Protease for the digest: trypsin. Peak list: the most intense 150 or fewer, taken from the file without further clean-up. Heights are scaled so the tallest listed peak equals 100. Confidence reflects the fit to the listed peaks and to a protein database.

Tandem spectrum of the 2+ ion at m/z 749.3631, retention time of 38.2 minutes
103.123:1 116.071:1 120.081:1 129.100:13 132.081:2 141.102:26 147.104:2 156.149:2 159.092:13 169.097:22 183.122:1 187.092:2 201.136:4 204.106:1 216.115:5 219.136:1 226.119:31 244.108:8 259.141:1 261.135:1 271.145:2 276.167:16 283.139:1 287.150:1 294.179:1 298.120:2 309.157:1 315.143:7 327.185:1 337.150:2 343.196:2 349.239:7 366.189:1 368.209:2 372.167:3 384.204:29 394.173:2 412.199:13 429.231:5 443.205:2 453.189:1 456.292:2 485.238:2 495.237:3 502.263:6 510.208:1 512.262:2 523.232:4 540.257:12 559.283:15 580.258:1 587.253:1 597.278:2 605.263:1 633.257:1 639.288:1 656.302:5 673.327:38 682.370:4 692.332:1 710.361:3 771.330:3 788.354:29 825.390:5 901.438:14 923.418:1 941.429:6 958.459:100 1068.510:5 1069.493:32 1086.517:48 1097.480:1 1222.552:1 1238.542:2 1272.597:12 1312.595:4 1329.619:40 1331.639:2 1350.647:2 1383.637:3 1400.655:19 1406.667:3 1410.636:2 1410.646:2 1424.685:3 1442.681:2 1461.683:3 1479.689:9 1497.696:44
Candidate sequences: {"PAGWQGLDNGPETR": "highly likely"}
Chemical formula: C64H96N20O22
Bond coverage: 11 of 13
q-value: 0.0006
Cleavage: one end was not made by the enzyme
Stretches of unproven order: P11-E12, T13-R14
Ions assigned: 276.167: y2; 502.263: y4; 559.283: y5; 673.327: y6; 788.354: y7; 901.438: y8; 958.459: y9; 1086.517: y10; 1272.597: y11; 1329.619: y12; 1400.655: y13; 169.097: b2; 226.119: b3; 412.199: b4; 540.257: b5; 597.278: b6; 710.361: b7; 825.390: b8; 1222.552: b12; 259.141: y2-NH3; 485.238: y4-NH3; 656.302: y6-NH3; 771.330: y7-NH3; 941.429: y9-NH3; 1068.510: y10-H2O; 1069.493: y10-NH3; 1312.595: y12-NH3; 1383.637: y13-NH3; 523.232: b5-NH3; 580.258: b6-NH3; 141.102: a2; 384.204: a4; 512.262: a5; 682.370: a7; 216.115: internal GW-CO; 244.108: internal GW; 287.150: internal WQ-CO; 315.143: internal WQ; 372.167: internal GWQ; 443.205: internal AGWQ; 159.092: immonium W